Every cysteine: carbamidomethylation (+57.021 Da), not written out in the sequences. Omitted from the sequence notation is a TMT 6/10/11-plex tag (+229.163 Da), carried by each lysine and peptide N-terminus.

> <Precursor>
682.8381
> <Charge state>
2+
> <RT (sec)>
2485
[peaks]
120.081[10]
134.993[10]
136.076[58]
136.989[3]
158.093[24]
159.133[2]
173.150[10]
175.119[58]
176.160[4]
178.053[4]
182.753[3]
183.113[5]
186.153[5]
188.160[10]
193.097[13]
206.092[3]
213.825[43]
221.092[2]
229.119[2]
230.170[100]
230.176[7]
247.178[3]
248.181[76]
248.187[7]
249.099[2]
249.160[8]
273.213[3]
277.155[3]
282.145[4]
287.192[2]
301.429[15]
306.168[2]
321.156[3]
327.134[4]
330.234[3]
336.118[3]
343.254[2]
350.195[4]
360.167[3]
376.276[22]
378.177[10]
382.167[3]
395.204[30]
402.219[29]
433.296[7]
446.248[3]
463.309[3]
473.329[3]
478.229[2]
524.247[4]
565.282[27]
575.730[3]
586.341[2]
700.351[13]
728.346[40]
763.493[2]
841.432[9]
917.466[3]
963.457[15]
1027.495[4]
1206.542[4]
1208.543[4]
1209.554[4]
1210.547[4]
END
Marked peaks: 175.12: y(1)+, 395.20: y(3)+, 524.25: y(4)+, 963.46: y(7)+, 287.19: b(1)+, 402.22: b(2)+, 565.28: b(3)+, 728.35: b(4)+, 841.43: b(5)+, 1027.50: b(7)+, 158.09: y(1)-NH3+, 321.16: y(2)-NH3+, 378.18: y(3)-NH3+, 700.35: a(4)+, 193.10: internal GY-CO, 221.09: internal GY, 249.16: internal YL-CO, 277.16: internal YL, 327.13: internal YY, 136.08: imm(Y), 230.17: intact tag
Candidate sequences:
- GDYYLEGYR [near certain]
PTMs: only the fixed ones | Molecular formula: C60[13C]4H90N13[15N]O19 | Precursor mass error: +0.4 ppm | Cleavages seen: 8 of 8 | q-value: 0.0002 | Taxon: Mus musculus | Precursor neutral mass: 1363.662 Da

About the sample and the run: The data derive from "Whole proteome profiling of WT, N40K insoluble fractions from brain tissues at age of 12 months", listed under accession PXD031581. Source species: Mus musculus. Experimental condition: run type: fraction series; material: hippocampus; time: 12 months of age; extract: RIPA-insoluble fraction (8 M urea, 2% SDS); tmt mix: wild type and N40K transgenic; fraction: 33. The protease used was trypsin. Fragmentation by HCD; spectra measured on Q Exactive HF.